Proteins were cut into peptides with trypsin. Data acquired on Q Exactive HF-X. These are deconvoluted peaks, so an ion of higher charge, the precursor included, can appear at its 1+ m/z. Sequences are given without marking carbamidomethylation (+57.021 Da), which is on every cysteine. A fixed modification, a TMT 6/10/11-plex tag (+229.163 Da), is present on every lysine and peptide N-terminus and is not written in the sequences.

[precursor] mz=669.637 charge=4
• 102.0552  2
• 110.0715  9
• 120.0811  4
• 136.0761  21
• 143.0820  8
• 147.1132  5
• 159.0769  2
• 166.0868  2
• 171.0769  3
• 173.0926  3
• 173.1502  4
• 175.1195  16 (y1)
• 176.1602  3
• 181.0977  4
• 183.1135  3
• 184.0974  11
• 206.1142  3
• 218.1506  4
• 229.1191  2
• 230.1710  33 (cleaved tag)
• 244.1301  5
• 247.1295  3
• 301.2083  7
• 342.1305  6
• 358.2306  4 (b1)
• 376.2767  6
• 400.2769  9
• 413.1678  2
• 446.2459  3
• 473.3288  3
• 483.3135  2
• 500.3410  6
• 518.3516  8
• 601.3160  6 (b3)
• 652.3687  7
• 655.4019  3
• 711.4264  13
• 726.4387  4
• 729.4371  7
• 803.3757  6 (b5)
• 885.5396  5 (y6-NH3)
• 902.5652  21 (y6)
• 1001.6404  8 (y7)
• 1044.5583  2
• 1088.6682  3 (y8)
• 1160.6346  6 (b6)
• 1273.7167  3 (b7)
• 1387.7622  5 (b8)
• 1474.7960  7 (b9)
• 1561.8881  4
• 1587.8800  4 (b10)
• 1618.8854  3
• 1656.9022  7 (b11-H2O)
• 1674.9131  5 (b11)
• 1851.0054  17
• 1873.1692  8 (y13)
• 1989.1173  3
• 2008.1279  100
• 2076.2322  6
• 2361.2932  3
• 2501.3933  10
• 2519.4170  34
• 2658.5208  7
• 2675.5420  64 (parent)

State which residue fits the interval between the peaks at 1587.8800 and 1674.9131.
That is a gap of 87.0331, so it matches serine (S) (residue mass 87.0320).

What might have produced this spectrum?
  QQDSDKLNSLSVPSVSKR | 0.99

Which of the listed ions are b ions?
b1, b3, b5, b6, b7, b8, b9, b10 and b11.

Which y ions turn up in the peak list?
y1, y6, y7, y8 and y13.

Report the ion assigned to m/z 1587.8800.
What appears at m/z 1587.8800 is b10, namely the first 10 residues (QQDSDKLNSL), charge 1+.

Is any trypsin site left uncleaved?
Yes, 2: after K6 and K17.